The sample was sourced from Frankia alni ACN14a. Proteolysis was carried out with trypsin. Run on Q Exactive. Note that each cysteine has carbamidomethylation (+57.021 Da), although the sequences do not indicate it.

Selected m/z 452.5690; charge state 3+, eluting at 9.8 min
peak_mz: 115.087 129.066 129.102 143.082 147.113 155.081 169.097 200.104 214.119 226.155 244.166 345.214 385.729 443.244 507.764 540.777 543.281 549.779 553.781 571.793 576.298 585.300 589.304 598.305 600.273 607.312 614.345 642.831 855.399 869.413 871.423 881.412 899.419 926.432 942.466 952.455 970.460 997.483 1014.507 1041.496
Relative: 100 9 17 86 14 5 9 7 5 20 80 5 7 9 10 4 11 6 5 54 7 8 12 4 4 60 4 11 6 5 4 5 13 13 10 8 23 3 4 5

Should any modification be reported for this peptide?
No.

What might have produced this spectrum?
AAAGAEDRPATTPK
Estimated probability: 99%

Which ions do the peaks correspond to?
a2 = 115.09 | int. AG = 129.07 | y1-H2O = 129.10 | b2 = 143.08 | y1 = 147.11 | int. PA = 169.10 | int. AAG = 200.10 | b3 = 214.12 | y2-H2O = 226.16 | y2 = 244.17 | y3 = 345.21 | y7++ = 385.73 | y8++ = 443.24 | y9++ = 507.76 | y10++ = 543.28 | y11++ = 571.79 | y12-H2O++ = 598.31 | y12++ = 607.31 | y6 = 614.35 | y13++ = 642.83